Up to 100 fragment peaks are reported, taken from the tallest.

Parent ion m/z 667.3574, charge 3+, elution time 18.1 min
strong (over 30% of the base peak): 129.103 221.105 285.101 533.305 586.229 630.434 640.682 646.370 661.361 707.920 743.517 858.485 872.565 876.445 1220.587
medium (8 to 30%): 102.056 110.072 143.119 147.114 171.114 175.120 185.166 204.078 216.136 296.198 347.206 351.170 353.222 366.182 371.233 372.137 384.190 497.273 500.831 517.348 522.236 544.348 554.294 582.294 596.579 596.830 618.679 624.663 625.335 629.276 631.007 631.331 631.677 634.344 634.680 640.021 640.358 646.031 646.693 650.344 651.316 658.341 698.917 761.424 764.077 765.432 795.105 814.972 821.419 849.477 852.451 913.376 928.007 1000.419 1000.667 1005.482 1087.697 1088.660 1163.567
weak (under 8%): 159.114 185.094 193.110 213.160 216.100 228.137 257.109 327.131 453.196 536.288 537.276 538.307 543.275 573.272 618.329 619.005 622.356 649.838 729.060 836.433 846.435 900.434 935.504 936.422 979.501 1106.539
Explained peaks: y12^2+ = 707.920; y1-H2O = 129.103; y15^2+ = 858.485; y7 = 872.565; b2 = 285.101; y6 = 743.517; b5 = 586.229; b2-CH4SO = 221.105; precursor-H2O^3+ = 661.361; y5 = 630.434; y13^2+ = 765.432; y4 = 517.348; y14^2+ = 814.972; y9^2+ = 544.348; b3 = 372.137; y12-H2O^2+ = 698.917; y9 = 1087.697; imm E = 102.056; KEI internal = 371.233; KEI-H2O internal = 353.222; b8 = 913.376; b11^2+ = 629.276; b9 = 1000.419; y8 = 1000.667; imm H = 110.072; b5-CH4SO = 522.236; y1 = 147.114; y8^2+ = 500.831; y15-H2O^2+ = 849.477; a2 = 257.109; b4-H2O = 453.196
Rank 1: M[+15.9949]HSVDPTESKEILTRLK
Chance of being right: 99%
Mods: oxidation on M1; Share of listed intensity explained: 46%; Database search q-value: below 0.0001; Source protein: Metal-sensitive transcriptional repressor (DEACI_2022, A0A8S0XCA2); Stretches of unproven order: M1-H2, P6-E8, T14-L16
Likely interfering peptide: IGGTEDDISVTAR (2+, m/z 667.33): b2 = 171.114; y1 = 175.120; b3 = 228.137; y3 = 347.206; y5 = 533.305; y7 = 761.424; y8 = 876.445; y10 = 1106.539; y11 = 1163.567; y12 = 1220.587

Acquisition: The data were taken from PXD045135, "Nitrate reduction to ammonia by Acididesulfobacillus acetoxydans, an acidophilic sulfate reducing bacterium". Taxonomy: Acididesulfobacillus acetoxydans. Recorded for this sample: strain: DSM 29876; material: cells; medium: anoxic basal medium with glycerol and yeast extract; time: mid-exponential phase; treatment: sulfate as electron acceptor (20 mM sulfate). Protease: trypsin. For these measurements the instrument was Orbitrap Exploris 480 and fragmentation was done by HCD.